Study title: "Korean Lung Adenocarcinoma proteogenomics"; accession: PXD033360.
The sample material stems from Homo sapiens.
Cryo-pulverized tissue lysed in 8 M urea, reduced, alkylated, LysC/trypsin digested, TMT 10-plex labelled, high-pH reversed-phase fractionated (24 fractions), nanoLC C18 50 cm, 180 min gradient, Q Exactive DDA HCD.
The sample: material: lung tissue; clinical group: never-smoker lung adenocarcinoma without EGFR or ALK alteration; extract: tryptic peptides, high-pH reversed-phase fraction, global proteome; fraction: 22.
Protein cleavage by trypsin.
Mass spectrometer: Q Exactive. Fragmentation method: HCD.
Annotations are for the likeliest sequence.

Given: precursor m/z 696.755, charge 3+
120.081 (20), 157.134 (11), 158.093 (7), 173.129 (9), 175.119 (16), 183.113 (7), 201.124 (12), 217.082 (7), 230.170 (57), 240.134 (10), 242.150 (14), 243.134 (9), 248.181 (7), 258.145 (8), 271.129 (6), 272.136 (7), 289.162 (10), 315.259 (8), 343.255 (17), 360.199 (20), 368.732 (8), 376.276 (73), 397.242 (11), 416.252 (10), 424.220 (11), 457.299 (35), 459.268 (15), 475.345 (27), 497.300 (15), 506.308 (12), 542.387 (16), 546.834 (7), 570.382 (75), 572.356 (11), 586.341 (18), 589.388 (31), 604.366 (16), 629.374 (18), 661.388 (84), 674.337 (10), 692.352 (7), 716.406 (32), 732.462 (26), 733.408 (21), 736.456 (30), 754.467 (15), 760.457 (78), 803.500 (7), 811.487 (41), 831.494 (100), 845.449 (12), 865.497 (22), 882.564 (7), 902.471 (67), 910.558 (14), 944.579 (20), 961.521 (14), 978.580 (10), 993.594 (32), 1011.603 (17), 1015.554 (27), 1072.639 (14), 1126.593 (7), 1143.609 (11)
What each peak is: 376.276 (y1), 475.345 (y2), 589.388 (y3), 736.456 (y4), 368.732 (y4++), 865.497 (y5), 978.580 (y6), 343.255 (b1), 457.299 (b2), 570.382 (b3), 754.467 (b5), 811.487 (b6), 910.558 (b7), 1011.603 (b8), 572.356 (y3-NH3), 993.594 (b8-H2O), 315.259 (a1), 542.387 (a3), 882.564 (a7), 240.134 (int. GVT-H2O), 258.145 (int. GVT), 120.081 (immonium F), 230.170 (cleaved tag)
Assignment: (+229.16)-LNLPSGVTVLEFNVK(+229.16)
Confidence in the match: confident
Formula: C91[13C]8H164N20[15N]2O26
Calculated monoisotopic mass: 2087.2396 Da
Intensity explained: 42%
Bonds covered: 13 of 14
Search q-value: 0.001
From protein: Complement C5 (C5, P01031)
Residues: 422-436
Observed mass: 2087.243 Da
Order not fixed by the main ion series: P4-S5